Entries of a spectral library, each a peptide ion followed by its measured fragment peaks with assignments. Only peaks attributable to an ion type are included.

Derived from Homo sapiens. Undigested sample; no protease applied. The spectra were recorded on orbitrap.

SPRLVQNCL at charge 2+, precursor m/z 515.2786
132.102[29.5] y1
157.097[8.9] a2
185.093[5.6] b2
235.111[18.7] y2
323.183[5.7] b3-H2O
324.169[6.5] b3-NH3
341.192[24.2] b3
426.283[19.2] a4
437.250[6.6] b4-NH3
454.279[48.2] b4
466.314[5.4] PRLV internal
525.352[86.1] a5
536.322[6.2] b5-NH3
553.347[99.4] b5
594.374[7.8] PRLVQ internal
653.412[36.9] a6
681.406[100.0] b6
767.456[30.8] a7
778.422[6.7] b7-NH3
795.448[48.4] b7
870.461[41.3] a8
881.430[5.5] b8-NH3
898.460[10.8] b8
Match confidence: secure

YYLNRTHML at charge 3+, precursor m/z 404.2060
132.102[4.1] y1
136.076[100.0] immonium Y
263.144[2.5] y2
299.140[5.3] a2
386.202[3.9] y6++
509.260[1.9] NRTH internal
547.301[2.0] YLNR internal
657.355[1.1] y5
754.369[2.5] y6-NH3
771.395[12.8] y6
884.481[10.4] y7
Match confidence: secure

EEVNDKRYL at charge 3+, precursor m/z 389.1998
132.102[7.4] y1
136.076[36.1] immonium Y
214.119[4.4] VN internal
230.078[4.0] ND internal
231.098[5.8] a2
241.082[12.1] b2-H2O
290.185[8.6] y4++
451.267[25.9] y3
562.339[12.0] y4-NH3
579.362[66.8] y4
676.379[3.6] y5-H2O
677.365[4.5] y5-NH3
694.389[70.0] y5
791.408[48.4] y6-NH3
808.434[100.0] y6
907.502[19.8] y7
1018.533[27.5] y8-H2O
Match confidence: secure